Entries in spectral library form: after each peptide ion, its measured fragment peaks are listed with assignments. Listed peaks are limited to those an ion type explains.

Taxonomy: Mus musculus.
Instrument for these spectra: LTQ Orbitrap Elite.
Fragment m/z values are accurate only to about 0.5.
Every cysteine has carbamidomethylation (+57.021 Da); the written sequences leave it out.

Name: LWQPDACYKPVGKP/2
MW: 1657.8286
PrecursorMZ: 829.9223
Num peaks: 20
300.13 25 b2
382.25 15 y4-H2O
428.34 29 b3
429.31 9 b3 iso1
497.30 15 y5
616.39 17 y11^2+
623.48 13 b5-NH3
625.55 8 y6
640.52 7 b5
680.55 13 y12^2+
772.55 33 b13^2+
871.36 8 b7
931.67 8 y8-NH3
948.82 13 y8
1019.84 16 y9
1020.77 7 y9 iso1
1162.64 22 b9
1231.74 100 y11
1358.92 11 b11
1359.77 16 y12
Posterior probability: 99%